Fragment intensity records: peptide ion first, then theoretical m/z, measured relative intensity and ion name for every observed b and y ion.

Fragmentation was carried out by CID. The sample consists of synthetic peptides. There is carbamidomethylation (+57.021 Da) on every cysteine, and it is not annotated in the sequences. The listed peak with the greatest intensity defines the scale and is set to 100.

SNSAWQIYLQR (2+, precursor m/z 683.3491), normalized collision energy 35
    [202.082, 3] (b2)
    [289.114, 4] (b3)
    [303.178, 17] (y2)
    [346.708, 1] (y5²⁺)
    [360.151, 5] (b4)
    [416.262, 50] (y3)
    [503.777, 5] (y7²⁺)
    [539.296, 1] (y8²⁺)
    [546.231, 17] (b5)
    [579.325, 100] (y4)
    [582.812, 10] (y9²⁺)
    [639.833, 5] (y10²⁺)
    [674.289, 79] (b6)
    [692.409, 47] (y5)
    [787.373, 34] (b7)
    [820.468, 59] (y6)
    [950.437, 25] (b8)
    [1006.547, 66] (y7)
    [1063.521, 14] (b9)
    [1077.584, 15] (y8)
    [1164.616, 16] (y9)
    [1191.579, 17] (b10)

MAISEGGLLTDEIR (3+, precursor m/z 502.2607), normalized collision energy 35
    [175.119, 46] (y1)
    [203.085, 100] (b2)
    [209.126, 1] (y3²⁺)
    [266.640, 2] (y4²⁺)
    [288.203, 24] (y2)
    [316.169, 61] (b3)
    [317.164, 19] (y5²⁺)
    [373.706, 15] (y6²⁺)
    [403.201, 12] (b4)
    [417.246, 9] (y3)
    [430.248, 2] (y7²⁺)
    [487.269, 15] (y9²⁺)
    [532.244, 26] (b5)
    [532.273, 26] (y4)
    [551.791, 3] (y10²⁺)
    [589.265, 4] (b6)
    [595.307, 19] (y11²⁺)
    [633.320, 51] (y5)
    [646.286, 23] (b7)
    [651.849, 48] (y12²⁺)
    [687.367, 15] (y13²⁺)
    [746.404, 12] (y6)
    [759.371, 36] (b8)
    [859.488, 1] (y7)
    [872.455, 6] (b9)
    [916.510, 1] (y8)
    [973.502, 1] (b10)
    [973.531, 1] (y9)
    [1217.572, 1] (b12)

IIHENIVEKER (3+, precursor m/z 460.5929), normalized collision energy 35
    [175.119, 5] (y1)
    [182.621, 1] (b3²⁺)
    [216.632, 1] (y3²⁺)
    [227.175, 7] (b2)
    [247.142, 1] (b4²⁺)
    [281.153, 1] (y4²⁺)
    [304.162, 3] (y2)
    [304.164, 3] (b5²⁺)
    [330.687, 3] (y5²⁺)
    [360.706, 1] (b6²⁺)
    [364.234, 6] (b3)
    [387.229, 2] (y6²⁺)
    [410.240, 1] (b7²⁺)
    [432.257, 7] (y3)
    [444.251, 5] (y7²⁺)
    [493.277, 1] (b4)
    [508.772, 13] (y8²⁺)
    [538.809, 1] (b9²⁺)
    [561.299, 16] (y4)
    [577.302, 100] (y9²⁺)
    [603.330, 6] (b10²⁺)
    [607.320, 3] (b5)
    [633.844, 13] (y10²⁺)
    [660.367, 5] (y5)
    [720.404, 8] (b6)
    [773.452, 1] (y6)
    [819.472, 1] (b7)
    [887.495, 2] (y7)
    [948.515, 1] (b8)
    [1016.537, 1] (y8)
    [1076.610, 1] (b9)